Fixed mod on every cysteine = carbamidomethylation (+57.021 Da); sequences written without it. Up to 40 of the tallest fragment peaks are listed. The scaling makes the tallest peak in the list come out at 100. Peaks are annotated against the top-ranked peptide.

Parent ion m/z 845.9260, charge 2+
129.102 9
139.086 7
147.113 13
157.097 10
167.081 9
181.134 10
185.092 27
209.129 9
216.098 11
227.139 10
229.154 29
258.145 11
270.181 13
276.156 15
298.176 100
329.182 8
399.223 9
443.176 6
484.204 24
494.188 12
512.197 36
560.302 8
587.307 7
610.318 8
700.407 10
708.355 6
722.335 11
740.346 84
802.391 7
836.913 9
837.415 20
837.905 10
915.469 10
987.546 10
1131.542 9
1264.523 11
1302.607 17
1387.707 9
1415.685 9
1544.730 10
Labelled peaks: 129.10 is y1-H2O, 147.11 is y1, 258.15 is y2-H2O, 276.16 is y2, 329.18 is int. SQL, 560.30 is y5, 708.36 is b13^2, 802.39 is b7, 836.91 is prec-H2O^2, 837.42 is prec-NH3^2, 915.47 is b8, 1131.54 is b10, 1302.61 is b12, 1415.69 is b13, 1544.73 is b14
Interpretation: RVEAMSQLSEGNIEK - confident, 99%
Formula: C69H119N21O26S
Monoisotopic mass: 1689.8356 Da
Explained intensity: 25%
Bond coverage: 6 of 14
Organism: Psylliodes chrysocephalus
Order taken from the database: R1-Q7, S9-E10, G11-N12

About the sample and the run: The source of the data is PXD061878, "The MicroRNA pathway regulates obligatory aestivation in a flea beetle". Sample source (organism): Psylliodes chrysocephalus. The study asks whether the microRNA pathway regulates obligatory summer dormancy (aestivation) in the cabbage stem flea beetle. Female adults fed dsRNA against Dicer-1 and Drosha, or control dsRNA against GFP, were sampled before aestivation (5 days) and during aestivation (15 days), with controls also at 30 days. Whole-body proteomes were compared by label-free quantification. Whole bodies of four females pooled, urea/thiourea extraction, chloroform/methanol precipitation, trypsin digestion in RapiGest, C18 StageTip cleanup; nano-LC reversed phase on Q Exactive HF, data-dependent top-10 HCD, label-free quantification in MaxQuant. Sample conditions: material: whole body, adult females (pool of 4). Peptides were produced with trypsin as the protease. Precursor fragmentation: HCD.